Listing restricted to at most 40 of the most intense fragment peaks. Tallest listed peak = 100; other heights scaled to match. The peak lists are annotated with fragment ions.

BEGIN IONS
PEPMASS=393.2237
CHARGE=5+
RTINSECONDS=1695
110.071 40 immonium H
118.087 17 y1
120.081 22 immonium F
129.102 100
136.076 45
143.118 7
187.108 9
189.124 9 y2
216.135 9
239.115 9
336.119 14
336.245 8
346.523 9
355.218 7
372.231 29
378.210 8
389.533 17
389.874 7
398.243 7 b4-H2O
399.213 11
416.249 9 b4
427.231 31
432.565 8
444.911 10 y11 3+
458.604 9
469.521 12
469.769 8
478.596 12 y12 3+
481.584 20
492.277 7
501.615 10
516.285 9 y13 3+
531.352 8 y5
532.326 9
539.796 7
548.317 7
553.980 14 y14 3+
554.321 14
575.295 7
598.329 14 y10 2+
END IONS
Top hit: SSKLLTHHKDHFTKLAV - 99%
Mods: none
Chemical formula: C89H144N26O24
Theoretical neutral mass: 1961.0847 Da
Matched intensity: 28%
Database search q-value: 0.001

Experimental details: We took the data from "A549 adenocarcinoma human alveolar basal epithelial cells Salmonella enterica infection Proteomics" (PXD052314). Species listed for the study: Escherichia coli and Homo sapiens. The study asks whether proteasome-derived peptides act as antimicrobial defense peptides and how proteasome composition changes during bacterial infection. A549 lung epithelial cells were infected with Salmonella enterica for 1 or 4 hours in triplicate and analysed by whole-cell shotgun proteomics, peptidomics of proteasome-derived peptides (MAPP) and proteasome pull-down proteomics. Conditions of this sample: strain: A549; material: cells. Protease digestion: not performed. Fragmentation: HCD; instrument: Orbitrap Exploris 480.